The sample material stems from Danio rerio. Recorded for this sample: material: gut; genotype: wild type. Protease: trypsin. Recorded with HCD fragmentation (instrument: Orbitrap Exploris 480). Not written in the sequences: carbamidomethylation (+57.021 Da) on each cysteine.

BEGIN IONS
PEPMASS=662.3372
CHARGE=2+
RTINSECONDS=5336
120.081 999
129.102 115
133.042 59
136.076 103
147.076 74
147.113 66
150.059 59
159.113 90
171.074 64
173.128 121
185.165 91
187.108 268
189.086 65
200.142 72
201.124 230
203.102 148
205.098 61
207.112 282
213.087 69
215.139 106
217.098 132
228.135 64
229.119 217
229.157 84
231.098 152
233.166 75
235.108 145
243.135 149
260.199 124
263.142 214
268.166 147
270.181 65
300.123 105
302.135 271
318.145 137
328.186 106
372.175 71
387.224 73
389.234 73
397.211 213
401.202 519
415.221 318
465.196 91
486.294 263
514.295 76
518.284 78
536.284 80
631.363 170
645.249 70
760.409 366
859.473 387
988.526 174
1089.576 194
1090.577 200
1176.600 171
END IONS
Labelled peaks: {"147.113": "y1+ +K", "260.199": "y2+ +L", "389.234": "y3+ +E", "518.284": "y4+ +E", "631.363": "y5+ +L", "760.409": "y6+ +E", "859.473": "y7+ +V", "988.526": "y8+ +E", "1089.576": "y9+ +T", "1176.600": "y10+ +S", "235.108": "b2+ +FS", "465.196": "b4+ +TE", "129.102": "y1-H2O+", "536.284": "y9-H2O++", "217.098": "b2-H2O+", "318.145": "b3-H2O+", "207.112": "a2+", "189.086": "int(ST)", "201.124": "int(EV-CO)", "203.102": "int(TE-CO)", "213.087": "int(TE-H2O)", "215.139": "int(EL-CO)", "229.119": "int(EV)", "231.098": "int(TE)", "243.135": "int(EL)", "372.175": "int(ELE)", "120.081": "imm. F", "1090.577": "y9+ iso1"}
Candidate sequences: {"FSTEVELEELK": 0.99}
Mass error: -0.5 ppm
Share of listed intensity explained: 58%
Bond coverage: 10 of 10
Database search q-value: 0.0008
From protein: Alanyl (Membrane) aminopeptidase-like b isoform X1 (anpeplb, A0AC58HTJ3)
Species: Danio rerio
Measured neutral mass: 1322.660 Da
Order taken from the database: none